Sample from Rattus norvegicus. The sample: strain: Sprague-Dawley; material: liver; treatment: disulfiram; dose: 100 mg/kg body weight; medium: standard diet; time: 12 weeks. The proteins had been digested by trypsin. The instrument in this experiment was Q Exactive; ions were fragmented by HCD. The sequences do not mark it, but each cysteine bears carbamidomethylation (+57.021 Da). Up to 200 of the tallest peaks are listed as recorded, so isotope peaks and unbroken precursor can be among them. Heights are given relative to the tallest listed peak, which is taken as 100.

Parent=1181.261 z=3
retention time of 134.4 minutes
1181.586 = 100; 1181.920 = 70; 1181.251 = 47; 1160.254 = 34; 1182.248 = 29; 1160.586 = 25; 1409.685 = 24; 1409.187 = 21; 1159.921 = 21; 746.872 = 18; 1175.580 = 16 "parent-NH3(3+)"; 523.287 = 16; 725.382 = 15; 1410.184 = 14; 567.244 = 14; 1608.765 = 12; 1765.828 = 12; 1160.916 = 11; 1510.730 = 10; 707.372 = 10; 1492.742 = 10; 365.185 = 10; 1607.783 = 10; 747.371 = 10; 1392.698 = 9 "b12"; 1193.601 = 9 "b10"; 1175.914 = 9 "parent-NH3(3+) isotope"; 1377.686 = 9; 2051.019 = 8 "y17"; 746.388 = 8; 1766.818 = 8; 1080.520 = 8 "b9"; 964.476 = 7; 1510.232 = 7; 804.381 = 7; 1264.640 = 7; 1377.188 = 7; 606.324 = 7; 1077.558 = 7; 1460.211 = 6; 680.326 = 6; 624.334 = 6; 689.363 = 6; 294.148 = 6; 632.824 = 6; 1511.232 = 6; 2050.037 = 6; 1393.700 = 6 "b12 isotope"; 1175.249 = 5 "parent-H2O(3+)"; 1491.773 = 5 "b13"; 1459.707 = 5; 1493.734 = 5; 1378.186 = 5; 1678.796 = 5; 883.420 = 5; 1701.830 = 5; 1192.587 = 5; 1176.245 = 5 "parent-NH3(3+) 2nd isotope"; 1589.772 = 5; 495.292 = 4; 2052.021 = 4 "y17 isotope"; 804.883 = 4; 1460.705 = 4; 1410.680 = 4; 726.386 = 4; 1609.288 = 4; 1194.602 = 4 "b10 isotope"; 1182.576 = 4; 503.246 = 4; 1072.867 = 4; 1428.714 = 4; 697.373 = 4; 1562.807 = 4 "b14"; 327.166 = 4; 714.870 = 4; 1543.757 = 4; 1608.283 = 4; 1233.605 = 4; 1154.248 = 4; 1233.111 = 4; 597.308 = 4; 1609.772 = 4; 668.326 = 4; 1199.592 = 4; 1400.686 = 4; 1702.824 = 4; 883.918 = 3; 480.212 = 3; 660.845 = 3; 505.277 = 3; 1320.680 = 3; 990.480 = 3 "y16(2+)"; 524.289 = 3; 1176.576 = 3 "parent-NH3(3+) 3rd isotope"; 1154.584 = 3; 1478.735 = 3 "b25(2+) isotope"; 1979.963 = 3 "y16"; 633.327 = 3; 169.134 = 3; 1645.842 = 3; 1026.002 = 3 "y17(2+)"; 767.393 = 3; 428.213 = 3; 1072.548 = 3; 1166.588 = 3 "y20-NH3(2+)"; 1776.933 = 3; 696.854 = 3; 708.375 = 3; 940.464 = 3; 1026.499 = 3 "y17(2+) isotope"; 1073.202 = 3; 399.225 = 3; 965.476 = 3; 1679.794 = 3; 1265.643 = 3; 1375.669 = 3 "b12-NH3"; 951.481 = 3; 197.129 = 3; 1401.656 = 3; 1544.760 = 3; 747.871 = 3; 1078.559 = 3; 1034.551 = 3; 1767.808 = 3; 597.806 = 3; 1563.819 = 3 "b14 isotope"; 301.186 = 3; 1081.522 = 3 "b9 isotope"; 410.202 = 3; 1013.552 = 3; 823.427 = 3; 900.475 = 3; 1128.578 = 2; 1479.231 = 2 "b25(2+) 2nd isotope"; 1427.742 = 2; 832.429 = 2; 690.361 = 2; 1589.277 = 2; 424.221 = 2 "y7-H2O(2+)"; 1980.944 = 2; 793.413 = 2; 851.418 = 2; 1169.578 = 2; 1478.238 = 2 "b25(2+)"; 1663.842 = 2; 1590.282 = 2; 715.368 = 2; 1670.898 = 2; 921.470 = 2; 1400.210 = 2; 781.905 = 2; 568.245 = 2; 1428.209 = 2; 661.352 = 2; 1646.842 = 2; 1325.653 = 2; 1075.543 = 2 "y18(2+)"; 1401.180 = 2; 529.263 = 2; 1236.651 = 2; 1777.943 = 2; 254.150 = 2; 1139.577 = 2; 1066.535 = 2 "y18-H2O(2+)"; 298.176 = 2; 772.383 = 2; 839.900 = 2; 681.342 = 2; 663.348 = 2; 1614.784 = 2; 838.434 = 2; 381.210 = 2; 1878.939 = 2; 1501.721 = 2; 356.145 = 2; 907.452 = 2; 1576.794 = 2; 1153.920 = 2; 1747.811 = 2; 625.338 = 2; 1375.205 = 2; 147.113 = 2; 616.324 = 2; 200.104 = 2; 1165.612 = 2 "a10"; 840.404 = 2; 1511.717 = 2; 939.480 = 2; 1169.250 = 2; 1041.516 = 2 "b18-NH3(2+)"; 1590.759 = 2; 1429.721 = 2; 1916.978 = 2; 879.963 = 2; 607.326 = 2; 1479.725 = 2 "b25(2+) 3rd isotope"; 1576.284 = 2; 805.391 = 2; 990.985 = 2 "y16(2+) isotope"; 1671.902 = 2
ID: VDFETFLPMLQAVAKHRDQGTYEDYLEGLR
Conf.: tentative, 60%
Other candidates: another sequence or form, tentative, 40%
Observed mass: 3540.761 Da